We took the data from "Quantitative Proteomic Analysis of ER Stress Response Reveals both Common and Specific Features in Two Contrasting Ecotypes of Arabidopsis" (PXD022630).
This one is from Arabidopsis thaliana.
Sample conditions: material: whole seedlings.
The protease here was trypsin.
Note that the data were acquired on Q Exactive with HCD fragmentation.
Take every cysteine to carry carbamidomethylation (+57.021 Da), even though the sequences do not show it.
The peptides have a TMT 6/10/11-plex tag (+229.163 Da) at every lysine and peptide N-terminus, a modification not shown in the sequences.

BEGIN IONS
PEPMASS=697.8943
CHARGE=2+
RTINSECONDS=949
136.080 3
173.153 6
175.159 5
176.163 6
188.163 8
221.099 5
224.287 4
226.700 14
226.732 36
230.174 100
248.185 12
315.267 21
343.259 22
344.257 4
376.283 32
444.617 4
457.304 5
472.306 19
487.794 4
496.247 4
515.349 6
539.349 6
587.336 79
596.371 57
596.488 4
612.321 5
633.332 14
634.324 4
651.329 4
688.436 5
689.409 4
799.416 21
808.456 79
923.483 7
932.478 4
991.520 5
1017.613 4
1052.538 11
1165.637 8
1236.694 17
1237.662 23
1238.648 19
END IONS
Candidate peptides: {"IEDPDGYK": "99%"}
PTMs: only the fixed ones | Molecular formula: C57[13C]8H101N11[15N]2O20 | Precursor mass error: +17.6 ppm | Share of listed intensity explained: 67% | Bond coverage: 6 of 7 | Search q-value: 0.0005
Fragment annotation:
376.283  y1
539.349  y2
596.371  y3
808.456  y5
923.483  y6
1052.538  y7
343.259  b1
472.306  b2
587.336  b3
799.416  b5
315.267  a1
221.099  GY internal
136.080  Imm-Y
230.174  intact tag
344.257  b1 13C